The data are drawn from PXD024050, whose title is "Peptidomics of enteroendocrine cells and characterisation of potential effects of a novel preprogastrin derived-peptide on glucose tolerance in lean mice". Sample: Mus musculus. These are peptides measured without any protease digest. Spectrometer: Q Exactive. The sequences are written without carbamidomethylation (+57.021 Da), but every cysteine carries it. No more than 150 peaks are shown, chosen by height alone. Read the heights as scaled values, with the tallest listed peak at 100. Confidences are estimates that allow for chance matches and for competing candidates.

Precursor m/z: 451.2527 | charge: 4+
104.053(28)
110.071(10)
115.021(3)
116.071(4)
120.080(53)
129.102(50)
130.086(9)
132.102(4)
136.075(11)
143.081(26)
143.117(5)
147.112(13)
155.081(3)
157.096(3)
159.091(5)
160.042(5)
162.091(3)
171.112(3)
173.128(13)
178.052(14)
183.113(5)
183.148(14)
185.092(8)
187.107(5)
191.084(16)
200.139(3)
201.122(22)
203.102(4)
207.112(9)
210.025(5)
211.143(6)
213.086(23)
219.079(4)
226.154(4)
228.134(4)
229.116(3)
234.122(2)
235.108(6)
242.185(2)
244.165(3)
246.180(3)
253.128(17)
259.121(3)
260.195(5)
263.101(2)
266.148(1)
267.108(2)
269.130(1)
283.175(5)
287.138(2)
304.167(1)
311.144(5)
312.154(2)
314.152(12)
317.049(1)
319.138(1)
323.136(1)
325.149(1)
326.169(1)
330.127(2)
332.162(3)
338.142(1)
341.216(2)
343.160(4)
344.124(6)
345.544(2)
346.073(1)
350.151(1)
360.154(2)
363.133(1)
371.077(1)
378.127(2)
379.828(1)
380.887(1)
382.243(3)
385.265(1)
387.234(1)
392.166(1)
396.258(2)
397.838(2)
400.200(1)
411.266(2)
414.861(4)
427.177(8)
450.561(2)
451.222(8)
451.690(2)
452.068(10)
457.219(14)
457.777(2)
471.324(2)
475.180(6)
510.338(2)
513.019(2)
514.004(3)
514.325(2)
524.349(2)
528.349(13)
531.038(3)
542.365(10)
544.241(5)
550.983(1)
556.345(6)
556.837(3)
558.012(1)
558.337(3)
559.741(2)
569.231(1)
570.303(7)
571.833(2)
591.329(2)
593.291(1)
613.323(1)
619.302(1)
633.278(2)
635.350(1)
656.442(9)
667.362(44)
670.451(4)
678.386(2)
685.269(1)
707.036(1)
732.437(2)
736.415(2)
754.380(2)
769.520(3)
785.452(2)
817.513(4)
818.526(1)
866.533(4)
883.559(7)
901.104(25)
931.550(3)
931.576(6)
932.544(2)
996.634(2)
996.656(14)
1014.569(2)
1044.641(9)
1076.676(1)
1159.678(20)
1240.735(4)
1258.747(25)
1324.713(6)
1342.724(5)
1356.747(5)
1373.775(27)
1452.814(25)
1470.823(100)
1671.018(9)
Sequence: ISMPDFDLNLKGPKVK, 0.99
Modifications: none
Formula: C82H136N20O23S
Calculated mass: 1800.9808 Da
Intensity explained: 55%
Bonds covered: 12 of 15
From protein: AHNAK nucleoprotein (Ahnak, E9Q616)
Location: 4237-4252
Organism: Mus musculus
Precursor neutral mass: 1800.982 Da
Fragment annotation: 104.053 -> imm. M, 120.080 -> imm. F, 129.102 -> y1-H2O, 130.086 -> y1-NH3, 147.112 -> y1, 155.081 -> internal GP, 173.128 -> a2, 183.113 -> b2-H2O, 185.092 -> internal PD-CO, 191.084 -> internal SM-CO, 200.139 -> internal LN-CO, 201.122 -> b2, 213.086 -> internal PD, 219.079 -> internal SM, 226.154 -> internal PK, 228.134 -> internal LN, 229.116 -> internal DL, 235.108 -> internal DF-CO, 242.185 -> internal LK, 246.180 -> y2, 263.101 -> internal DF, 283.175 -> internal KGP, 304.167 -> a3, 314.152 -> b3-H2O, 332.162 -> b3, 341.216 -> internal LNL, 343.160 -> internal DLN, 344.124 -> internal MPD, 360.154 -> internal PDF, 378.127 -> internal DFD, 382.243 -> internal GPKV, 385.265 -> y7++, 396.258 -> internal LKGP, 411.266 -> internal KGPK, 471.324 -> y4, 475.180 -> internal PDFD, 528.349 -> y5, 544.241 -> b5, 556.345 -> y10++, 656.442 -> y6, 678.386 -> y12-H2O++, 769.520 -> y7, 996.656 -> y9, 1240.735 -> y11-H2O, 1258.747 -> y11, 1356.747 -> y12-NH3, 1373.775 -> y12, 1452.814 -> y13-H2O, 1470.823 -> y13